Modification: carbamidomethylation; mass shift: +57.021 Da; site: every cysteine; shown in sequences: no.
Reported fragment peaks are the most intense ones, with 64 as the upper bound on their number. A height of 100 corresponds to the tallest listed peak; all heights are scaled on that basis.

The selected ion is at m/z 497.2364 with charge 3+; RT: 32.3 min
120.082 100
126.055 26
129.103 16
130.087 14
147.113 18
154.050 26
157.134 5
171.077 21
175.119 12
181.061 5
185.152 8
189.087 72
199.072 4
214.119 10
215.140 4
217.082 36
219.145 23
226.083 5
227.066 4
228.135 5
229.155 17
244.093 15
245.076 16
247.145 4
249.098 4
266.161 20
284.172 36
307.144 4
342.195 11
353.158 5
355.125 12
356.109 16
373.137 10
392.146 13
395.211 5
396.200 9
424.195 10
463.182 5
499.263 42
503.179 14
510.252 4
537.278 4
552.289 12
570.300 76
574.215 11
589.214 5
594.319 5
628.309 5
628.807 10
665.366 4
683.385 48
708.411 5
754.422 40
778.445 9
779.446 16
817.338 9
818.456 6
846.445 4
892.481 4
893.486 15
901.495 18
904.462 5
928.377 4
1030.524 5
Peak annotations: {"y1 +K": 147.113, "y2 +H": 284.172, "y4 +SQ": 499.263, "y5 +A": 570.300, "y6 +L": 683.385, "y6²⁺": 342.195, "y7 +A": 754.422, "y8 +F": 901.495, "y9 +E": 1030.524, "b2 +SE": 217.082, "b5 +QDE": 589.214, "y1-H2O": 129.103, "y1-NH3": 130.087, "y2-H2O": 266.161, "y5-H2O": 552.289, "y11-H2O²⁺": 628.309, "b2-H2O": 199.072, "a2": 189.087, "internal-DE-H2O": 227.066, "internal-QD": 244.093, "internal-DE": 245.076, "internal-SQH": 353.158, "internal-EQD-H2O": 355.125, "internal-EQD": 373.137, "internal-DEF": 392.146, "internal-ASQH": 424.195, "internal-DEFA": 463.182, "imm. F": 120.082}
Proposed peptide: SEQDEFALASQHK
Probability correct: 99%
Modifications: none
Mass error: +1.9 ppm
Protein: Beta-ketothiolase (phbA-1, Q57BB0)
Taxon: Brucella abortus
Observed mass: 1488.687 Da
Stretches of unproven order: S1-E2, Q3-D4, S10-Q11

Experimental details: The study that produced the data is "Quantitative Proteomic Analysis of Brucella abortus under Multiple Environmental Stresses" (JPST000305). The sample analysed here came from Brucella abortus. Protein cleavage by trypsin. The data come from Q Exactive.